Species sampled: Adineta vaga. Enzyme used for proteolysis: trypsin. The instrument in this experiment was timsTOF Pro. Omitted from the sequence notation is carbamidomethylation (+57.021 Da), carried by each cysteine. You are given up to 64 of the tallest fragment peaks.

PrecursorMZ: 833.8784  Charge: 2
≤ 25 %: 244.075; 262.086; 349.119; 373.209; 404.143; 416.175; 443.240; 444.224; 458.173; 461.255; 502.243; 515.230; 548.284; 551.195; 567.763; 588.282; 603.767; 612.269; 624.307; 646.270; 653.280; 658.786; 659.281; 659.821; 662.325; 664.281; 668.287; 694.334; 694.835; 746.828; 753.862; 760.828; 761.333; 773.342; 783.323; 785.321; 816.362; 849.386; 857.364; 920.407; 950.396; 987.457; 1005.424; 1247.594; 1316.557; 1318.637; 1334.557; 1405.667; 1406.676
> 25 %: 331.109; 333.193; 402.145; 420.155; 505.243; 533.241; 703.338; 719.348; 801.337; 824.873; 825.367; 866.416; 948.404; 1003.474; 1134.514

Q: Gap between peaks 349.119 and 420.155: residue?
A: That is a gap of 71.036, so it matches alanine (A) (residue mass 71.037).

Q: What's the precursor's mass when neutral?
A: The calculation (m/z − 1.00728) × 2 returns 1665.742 Da.

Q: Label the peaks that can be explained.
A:
- b2-H2O, 244.075
- b2, 262.086
- b3-H2O, 331.109
- y2, 333.193
- b3, 349.119
- internal TSAI, 373.209
- b4-H2O, 402.145
- internal MHF, 416.175
- b4, 420.155
- y3-H2O, 443.240
- y3-NH3, 444.224
- y3, 461.255
- y8++, 502.243
- a5, 505.243
- b5-H2O, 515.230
- b5, 533.241
- y4, 548.284
- y9++, 567.763
- y10++, 624.307
- b6-H2O, 646.270
- b12-H2O++, 658.786
- b12-H2O++ 13C, 659.281
- y11++, 659.821
- y5, 662.325
- b6, 664.281
- y12-H2O++, 694.334
- y12-H2O++ 13C, 694.835
- y12++, 703.338
- y6, 719.348
- y13++, 753.862
- b13++, 760.828
- b13++ 13C, 761.333
- a7, 773.342
- b7-H2O, 783.323
- b7, 801.337
- p-H2O++, 824.873
- p-NH3++, 825.367
- y7-NH3, 849.386
- y7, 866.416
- a8, 920.407
- b8, 948.404
- y8, 1003.474
- b9, 1005.424
- y9, 1134.514
- y10, 1247.594
- b12-H2O, 1316.557
- y11, 1318.637
- b12, 1334.557
- y12, 1405.667
- y12 13C, 1406.676

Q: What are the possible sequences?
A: CTSAIMHFGNSQWK
Est. probability: 99%

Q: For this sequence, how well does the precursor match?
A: Expected m/z 833.8769; deviation +1.8 ppm.

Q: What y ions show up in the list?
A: y2, y3, y4, y5, y6, y7, y8, y9, y10, y11, y12 and y13.